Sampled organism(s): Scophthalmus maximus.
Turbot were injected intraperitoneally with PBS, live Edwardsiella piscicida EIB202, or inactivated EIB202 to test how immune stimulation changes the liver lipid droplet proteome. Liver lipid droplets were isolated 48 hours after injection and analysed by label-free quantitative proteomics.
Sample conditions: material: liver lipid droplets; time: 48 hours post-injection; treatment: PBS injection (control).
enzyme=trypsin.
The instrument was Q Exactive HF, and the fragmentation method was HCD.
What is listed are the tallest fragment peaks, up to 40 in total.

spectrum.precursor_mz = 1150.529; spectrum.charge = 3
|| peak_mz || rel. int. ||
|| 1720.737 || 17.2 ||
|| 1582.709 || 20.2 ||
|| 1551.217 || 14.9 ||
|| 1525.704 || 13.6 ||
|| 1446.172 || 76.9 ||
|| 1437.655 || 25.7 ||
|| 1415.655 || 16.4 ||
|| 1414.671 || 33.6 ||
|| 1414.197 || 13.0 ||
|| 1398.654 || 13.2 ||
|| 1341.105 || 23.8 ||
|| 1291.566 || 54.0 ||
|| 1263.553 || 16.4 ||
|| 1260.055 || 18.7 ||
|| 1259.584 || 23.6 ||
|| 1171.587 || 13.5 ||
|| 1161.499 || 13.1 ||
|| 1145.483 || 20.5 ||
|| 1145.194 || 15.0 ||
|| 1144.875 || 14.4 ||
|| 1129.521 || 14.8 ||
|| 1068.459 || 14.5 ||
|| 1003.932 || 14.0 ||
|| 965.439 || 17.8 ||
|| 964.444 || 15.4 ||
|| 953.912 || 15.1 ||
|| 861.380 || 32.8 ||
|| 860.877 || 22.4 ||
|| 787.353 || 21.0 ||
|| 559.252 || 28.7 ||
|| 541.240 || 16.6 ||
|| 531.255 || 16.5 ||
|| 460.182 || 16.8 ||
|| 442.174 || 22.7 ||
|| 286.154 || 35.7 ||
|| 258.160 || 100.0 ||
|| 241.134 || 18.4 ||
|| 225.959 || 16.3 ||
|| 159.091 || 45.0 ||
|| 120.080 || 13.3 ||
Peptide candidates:
1) WVDGTPLVGGFWEVGEPNNHINEDC[+57.0215]GYM[+15.9949]IK, 0.90
PTMs: carbamidomethylation on C25 and oxidation on M28; Chemical formula: C154H221N39O48S2; Matched intensity: 63%; Bond coverage: 8 of 29
Ion assignments:
787.353,y6
1145.483,y9 +NED
1720.737,y14
860.877,y14^2
953.912,y16^2 +GE
1291.566,y22^2
1341.105,y23^2 +V
1446.172,y25^2 +PL
1582.709,y28^2 +DGT
286.154,b2 +WV
559.252,b5 +DGT
1437.655,y25-NH3^2
541.240,b5-H2O
258.160,a2
531.255,a5
1144.875,parent-NH3^3
120.080,immonium F
159.091,immonium W
861.380,y14^2 iso1